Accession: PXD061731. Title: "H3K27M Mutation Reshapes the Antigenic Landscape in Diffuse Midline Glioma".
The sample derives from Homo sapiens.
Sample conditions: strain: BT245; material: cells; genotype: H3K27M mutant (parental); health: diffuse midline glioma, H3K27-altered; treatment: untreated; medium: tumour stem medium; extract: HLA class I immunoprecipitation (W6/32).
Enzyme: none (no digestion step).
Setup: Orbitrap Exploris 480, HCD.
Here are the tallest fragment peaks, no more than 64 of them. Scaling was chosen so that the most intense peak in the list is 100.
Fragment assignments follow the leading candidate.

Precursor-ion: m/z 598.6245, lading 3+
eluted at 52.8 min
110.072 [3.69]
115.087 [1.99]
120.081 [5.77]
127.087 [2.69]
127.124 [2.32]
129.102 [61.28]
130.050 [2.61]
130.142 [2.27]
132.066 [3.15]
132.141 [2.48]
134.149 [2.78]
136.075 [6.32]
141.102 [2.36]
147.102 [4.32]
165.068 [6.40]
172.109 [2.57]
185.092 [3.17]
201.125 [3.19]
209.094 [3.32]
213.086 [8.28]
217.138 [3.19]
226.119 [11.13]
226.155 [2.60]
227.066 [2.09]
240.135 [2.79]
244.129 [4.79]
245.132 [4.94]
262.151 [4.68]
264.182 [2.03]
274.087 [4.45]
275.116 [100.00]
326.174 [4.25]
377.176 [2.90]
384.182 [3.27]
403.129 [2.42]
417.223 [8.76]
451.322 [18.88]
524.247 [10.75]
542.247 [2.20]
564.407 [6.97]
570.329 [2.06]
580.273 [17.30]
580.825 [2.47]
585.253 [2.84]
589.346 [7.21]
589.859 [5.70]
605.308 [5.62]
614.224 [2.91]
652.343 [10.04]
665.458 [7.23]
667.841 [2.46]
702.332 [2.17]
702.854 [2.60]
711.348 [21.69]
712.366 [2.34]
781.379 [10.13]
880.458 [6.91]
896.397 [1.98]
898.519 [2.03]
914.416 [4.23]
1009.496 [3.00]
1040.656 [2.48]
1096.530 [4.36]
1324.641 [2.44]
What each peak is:
mz,ion
262.15,y2 +RS
377.18,y3 +D
524.25,y4 +F
652.34,y5 +K
781.38,y6 +E
880.46,y7 +V
1009.50,y8 +E
1096.53,y9 +S
605.31,y10(2+) +L
1324.64,y11 +D
711.35,y12(2+) +P
130.05,b1 +[Acetyl]-S
585.25,b5
914.42,b8 +LSE
227.07,b2-18
384.18,b7-18(2+)
896.40,b8-18
326.17,PDL internal
542.25,PDLSE internal
120.08,F immonium
Candidate: [Acetyl]-SDKPDLSEVEKFDRS
Confidence: 0.99
Next best: none
Intensity explained: 24%
Cleavages seen: 12 of 14
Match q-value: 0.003
Protein: Thymosin beta-15A (TMSB15A, P0CG34)
Neutral mass: 1792.852 Da
Residues the ladder does not order: D2-K3, R14-S15